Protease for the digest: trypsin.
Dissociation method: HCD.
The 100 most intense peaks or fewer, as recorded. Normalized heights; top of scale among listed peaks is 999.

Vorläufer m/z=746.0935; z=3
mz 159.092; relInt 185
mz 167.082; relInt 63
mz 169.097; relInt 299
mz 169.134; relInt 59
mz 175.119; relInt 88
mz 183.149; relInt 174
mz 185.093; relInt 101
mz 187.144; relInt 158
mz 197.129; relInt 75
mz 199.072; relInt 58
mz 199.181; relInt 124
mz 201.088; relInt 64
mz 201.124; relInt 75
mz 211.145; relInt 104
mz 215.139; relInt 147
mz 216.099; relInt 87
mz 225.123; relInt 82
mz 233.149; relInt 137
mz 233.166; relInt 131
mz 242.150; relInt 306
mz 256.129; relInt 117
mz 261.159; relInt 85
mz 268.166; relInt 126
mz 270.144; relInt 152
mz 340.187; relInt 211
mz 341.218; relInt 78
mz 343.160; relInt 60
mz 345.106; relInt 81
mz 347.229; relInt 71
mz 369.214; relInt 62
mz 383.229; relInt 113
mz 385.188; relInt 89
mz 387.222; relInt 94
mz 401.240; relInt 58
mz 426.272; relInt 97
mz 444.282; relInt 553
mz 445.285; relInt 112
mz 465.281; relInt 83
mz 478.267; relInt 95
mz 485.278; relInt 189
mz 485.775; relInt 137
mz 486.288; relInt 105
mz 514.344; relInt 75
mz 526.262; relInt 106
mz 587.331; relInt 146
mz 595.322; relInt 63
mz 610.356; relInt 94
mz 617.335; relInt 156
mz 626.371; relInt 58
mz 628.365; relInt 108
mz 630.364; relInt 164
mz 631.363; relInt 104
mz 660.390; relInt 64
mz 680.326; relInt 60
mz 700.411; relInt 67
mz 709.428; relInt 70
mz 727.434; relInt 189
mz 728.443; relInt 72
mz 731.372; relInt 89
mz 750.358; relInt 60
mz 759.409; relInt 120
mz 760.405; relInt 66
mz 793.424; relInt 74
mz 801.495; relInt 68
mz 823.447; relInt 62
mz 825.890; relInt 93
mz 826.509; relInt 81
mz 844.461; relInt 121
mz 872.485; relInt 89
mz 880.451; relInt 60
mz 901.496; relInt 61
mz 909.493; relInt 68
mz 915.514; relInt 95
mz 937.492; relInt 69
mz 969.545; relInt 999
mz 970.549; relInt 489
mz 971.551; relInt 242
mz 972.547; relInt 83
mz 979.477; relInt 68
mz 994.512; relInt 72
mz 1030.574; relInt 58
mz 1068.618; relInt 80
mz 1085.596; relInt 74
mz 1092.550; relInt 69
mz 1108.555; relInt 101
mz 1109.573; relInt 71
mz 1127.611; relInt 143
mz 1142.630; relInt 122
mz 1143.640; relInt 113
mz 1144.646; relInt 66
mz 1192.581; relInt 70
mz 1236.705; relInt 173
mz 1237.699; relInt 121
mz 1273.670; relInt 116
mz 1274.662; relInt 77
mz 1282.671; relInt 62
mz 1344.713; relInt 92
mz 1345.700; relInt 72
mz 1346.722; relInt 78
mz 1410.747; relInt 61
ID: LQVSSLVVSSPAVPLEWPSLK [near certain]
Modified residues: none
Molecular formula: C104H170N24O30
Theoretical neutral mass: 2235.2515 Da
Explained intensity: 49%
Bond coverage: 13 of 20
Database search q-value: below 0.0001
Precursor neutral mass: 2235.259 Da
Explained peaks:
- 159.092: W immonium
- 225.123: b2-17
- 242.150: b2
- 256.129: int SPA
- 268.166: int PAV
- 340.187: int PLE
- 341.218: b3
- 343.160: int SSPA
- 347.229: y3
- 387.222: int VSSL
- 426.272: y4-18
- 444.282: y4
- 445.285: y4 13C
- 485.278: y8^2
- 485.775: y8^2 13C
- 610.356: b6-18
- 628.365: b6
- 630.364: y5
- 631.363: y5 13C
- 709.428: b7-18
- 727.434: b7
- 728.443: b7 13C
- 759.409: y6
- 760.405: y6 13C
- 826.509: b8
- 872.485: y7
- 969.545: y8
- 970.549: y8 13C
- 971.551: y8 13C2
- 972.547: y8 13C3
- 1068.618: y9
- 1236.705: y11
- 1237.699: y11 13C
- 1410.747: y13
Probably mixed in: FLNTDEAVAMGALFQAAHLSK/3 at m/z 745.38, with b2 261.159, y8 901.496, y11 1142.630, y12 1273.670, y13 1344.713